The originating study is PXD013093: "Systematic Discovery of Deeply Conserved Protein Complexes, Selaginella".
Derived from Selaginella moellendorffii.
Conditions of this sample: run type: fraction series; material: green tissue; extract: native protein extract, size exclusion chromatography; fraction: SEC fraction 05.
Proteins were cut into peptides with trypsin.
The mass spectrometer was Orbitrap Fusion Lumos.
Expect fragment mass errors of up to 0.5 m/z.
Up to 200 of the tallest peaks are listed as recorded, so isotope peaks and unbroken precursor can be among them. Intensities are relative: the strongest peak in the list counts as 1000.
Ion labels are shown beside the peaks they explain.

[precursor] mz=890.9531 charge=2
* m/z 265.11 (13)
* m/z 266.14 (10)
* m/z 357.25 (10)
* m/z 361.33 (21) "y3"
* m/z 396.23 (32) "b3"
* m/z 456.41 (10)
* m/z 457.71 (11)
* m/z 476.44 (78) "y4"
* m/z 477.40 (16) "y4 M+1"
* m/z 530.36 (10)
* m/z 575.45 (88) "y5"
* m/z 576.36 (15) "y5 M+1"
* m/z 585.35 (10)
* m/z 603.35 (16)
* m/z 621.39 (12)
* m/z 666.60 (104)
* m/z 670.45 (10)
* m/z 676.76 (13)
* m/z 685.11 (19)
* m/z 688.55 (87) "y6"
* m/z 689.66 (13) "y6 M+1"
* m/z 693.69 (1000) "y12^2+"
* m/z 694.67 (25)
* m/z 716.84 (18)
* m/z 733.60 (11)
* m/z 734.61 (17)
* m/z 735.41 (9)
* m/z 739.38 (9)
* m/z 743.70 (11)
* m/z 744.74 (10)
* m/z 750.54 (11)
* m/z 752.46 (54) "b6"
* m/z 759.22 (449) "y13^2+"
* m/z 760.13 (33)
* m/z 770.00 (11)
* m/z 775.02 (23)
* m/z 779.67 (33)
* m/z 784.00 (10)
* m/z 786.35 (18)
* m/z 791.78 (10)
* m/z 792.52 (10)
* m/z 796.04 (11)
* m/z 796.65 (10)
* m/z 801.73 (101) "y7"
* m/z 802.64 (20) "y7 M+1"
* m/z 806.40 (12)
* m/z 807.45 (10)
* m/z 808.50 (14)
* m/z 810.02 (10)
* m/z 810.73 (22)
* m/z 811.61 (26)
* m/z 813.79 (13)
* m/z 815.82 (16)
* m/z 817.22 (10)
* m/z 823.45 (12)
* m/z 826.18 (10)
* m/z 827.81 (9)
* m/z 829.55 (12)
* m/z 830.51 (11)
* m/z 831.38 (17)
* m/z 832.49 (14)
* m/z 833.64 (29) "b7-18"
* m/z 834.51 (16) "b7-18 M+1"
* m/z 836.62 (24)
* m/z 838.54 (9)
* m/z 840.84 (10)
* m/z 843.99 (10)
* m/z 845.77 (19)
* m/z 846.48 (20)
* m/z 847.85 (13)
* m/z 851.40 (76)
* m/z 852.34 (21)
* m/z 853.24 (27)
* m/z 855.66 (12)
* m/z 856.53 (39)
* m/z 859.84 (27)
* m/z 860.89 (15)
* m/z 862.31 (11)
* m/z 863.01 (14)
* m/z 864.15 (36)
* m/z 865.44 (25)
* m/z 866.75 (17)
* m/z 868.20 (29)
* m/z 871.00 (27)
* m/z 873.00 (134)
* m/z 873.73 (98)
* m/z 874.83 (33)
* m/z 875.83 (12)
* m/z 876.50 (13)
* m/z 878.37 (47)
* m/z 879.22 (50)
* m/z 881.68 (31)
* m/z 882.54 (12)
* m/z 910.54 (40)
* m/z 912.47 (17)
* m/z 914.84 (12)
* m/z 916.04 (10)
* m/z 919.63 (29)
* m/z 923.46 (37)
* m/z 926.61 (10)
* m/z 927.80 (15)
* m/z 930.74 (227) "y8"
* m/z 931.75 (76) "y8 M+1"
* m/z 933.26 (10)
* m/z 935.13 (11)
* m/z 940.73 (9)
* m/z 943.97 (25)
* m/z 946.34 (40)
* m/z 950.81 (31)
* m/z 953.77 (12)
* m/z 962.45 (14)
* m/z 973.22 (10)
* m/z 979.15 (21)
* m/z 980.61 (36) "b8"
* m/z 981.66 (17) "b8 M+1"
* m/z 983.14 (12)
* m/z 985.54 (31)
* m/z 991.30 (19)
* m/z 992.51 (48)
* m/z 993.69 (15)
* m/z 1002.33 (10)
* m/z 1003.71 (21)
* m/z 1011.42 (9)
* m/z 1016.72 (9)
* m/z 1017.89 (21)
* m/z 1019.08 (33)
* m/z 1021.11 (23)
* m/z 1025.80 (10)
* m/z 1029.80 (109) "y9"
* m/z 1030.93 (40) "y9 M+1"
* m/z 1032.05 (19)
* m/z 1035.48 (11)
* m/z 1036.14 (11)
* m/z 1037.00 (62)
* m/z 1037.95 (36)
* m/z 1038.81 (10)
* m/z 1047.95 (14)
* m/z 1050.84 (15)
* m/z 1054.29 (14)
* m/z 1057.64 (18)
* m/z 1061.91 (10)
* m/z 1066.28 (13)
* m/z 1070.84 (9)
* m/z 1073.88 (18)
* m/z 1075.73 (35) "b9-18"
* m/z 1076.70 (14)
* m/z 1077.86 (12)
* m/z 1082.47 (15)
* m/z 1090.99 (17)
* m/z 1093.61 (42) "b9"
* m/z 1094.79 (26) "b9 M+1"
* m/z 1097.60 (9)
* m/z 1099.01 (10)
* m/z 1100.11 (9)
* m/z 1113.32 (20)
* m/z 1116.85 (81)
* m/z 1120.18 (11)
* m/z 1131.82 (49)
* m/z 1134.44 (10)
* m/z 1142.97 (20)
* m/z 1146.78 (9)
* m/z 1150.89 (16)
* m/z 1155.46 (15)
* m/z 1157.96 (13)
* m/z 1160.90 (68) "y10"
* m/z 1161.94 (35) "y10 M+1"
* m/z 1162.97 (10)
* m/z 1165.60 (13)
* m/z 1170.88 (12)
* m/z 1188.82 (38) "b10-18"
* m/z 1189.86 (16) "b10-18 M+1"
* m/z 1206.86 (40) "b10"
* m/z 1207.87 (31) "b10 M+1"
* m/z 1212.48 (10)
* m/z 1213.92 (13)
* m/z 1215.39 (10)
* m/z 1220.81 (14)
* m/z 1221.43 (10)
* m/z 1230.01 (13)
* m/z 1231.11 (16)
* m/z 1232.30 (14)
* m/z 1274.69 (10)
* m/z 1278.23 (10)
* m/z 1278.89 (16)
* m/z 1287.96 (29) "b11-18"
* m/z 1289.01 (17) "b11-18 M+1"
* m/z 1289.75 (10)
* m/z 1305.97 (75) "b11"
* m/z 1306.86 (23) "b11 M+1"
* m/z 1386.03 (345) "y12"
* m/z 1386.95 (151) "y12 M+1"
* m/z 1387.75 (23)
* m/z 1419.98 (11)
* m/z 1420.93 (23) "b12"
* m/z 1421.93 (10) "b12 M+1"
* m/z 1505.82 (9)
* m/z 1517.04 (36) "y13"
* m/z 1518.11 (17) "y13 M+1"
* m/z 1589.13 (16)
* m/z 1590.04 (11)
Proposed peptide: TYMPQMVELLVDSVR [0.99]
Theoretical neutral mass: 1779.8899 Da; Precursor error: +1.0 ppm; Share of listed intensity explained: 53%; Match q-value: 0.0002; Neutral mass: 1779.892 Da